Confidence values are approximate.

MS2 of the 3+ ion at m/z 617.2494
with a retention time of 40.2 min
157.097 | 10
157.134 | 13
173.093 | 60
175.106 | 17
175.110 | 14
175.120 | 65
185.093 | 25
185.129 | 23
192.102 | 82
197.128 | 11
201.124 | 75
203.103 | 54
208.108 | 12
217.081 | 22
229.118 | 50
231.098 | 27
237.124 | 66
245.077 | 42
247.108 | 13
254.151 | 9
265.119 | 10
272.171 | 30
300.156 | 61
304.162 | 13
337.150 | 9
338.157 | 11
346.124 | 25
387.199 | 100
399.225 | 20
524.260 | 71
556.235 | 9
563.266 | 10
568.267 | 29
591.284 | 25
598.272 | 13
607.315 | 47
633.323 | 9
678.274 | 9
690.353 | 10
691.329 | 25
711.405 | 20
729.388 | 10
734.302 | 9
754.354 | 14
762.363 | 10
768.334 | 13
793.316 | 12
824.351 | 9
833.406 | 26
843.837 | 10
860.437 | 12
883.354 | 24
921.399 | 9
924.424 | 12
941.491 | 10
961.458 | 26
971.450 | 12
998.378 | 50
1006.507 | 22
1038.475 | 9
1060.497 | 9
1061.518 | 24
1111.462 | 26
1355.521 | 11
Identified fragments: 175.120 y1; 387.199 y3; 524.260 y4; 768.334 y6; 883.354 y7; 998.378 y8; 1111.462 y9; 556.235 y9^2+; 1355.521 y11; 678.274 y11^2+; 793.316 y13^2+; 843.837 y14^2+; 265.119 b2; 247.108 b2-18; 237.124 a2; 346.124 int. TED
Rank 1: YTTEDELDDEDHPDR - high
PTMs: none
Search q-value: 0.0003
Observed mass: 1848.726 Da

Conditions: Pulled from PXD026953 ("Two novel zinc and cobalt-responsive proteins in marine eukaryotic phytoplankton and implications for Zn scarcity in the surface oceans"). Enzyme used for proteolysis: trypsin. For these measurements the instrument was Q Exactive.